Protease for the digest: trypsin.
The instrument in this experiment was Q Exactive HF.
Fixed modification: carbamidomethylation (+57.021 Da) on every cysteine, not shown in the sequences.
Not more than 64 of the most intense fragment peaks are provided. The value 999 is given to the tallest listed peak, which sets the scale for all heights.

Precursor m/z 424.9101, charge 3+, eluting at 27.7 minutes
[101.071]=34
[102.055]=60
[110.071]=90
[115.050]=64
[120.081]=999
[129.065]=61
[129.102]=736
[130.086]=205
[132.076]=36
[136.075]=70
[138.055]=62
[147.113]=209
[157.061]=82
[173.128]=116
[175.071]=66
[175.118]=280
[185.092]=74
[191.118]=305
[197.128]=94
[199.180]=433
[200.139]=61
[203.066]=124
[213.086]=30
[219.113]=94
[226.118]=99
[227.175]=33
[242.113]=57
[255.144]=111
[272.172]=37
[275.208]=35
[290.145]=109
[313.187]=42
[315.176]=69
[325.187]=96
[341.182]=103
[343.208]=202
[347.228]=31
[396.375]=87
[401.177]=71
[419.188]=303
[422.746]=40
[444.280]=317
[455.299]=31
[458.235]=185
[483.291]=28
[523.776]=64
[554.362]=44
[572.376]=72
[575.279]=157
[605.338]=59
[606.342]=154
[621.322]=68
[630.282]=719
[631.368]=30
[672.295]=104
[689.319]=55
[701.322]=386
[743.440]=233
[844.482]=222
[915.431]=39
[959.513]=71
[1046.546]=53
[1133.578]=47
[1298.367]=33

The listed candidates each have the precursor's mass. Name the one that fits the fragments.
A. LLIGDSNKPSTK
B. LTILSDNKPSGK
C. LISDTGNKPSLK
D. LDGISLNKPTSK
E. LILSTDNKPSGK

It's C: LISDTGNKPSLK. Matched ions (b and y): 4 for A, 1 for B, 11 for C, 1 for D and 4 for E.

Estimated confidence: 99%
Peak labels: 129.10: y1-H2O, 130.09: y1-NH3, 147.11: y1, 199.18: a2, 227.18: b2, 313.19: internal KPS, 347.23: y3, 422.75: y8^2, 444.28: y4, 523.78: y10^2, 554.36: y5-H2O, 572.38: y5, 743.44: y7, 844.48: y8, 959.51: y9, 1046.55: y10
Another precursor seems to contribute: KIPSGVNGVEDR (3+), giving 175.12: y1, 290.15: y2, 419.19: y3, 483.29: b5, 575.28: y5, 689.32: y6